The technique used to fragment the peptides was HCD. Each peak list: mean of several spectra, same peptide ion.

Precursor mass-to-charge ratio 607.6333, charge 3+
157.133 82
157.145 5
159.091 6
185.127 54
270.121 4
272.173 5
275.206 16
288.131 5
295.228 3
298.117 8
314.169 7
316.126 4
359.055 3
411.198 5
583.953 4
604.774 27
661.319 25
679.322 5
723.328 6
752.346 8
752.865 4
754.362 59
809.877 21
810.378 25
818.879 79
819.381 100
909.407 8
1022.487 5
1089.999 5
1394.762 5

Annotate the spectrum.
819.381 = y_12++ isotope; 157.133 = a_2+; 818.879 = y_12++; 754.362 = y_11++; 185.127 = b_2+; 604.774 = y_9++; 810.378 = y_12-NH3++; 661.319 = y_10++; 809.877 = y_12-H2O++; 298.117 = int(EW-H2O); 909.407 = y_6+; 314.169 = b_3+; 723.328 = y_5+; 159.091 = imm W; 1022.487 = y_7+; 288.131 = int(EW-CO); 583.953 = y_13+++; 316.126 = int(EW)

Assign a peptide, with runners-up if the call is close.
ALEWLADIWWDDK(ox)K(ox) - 0.99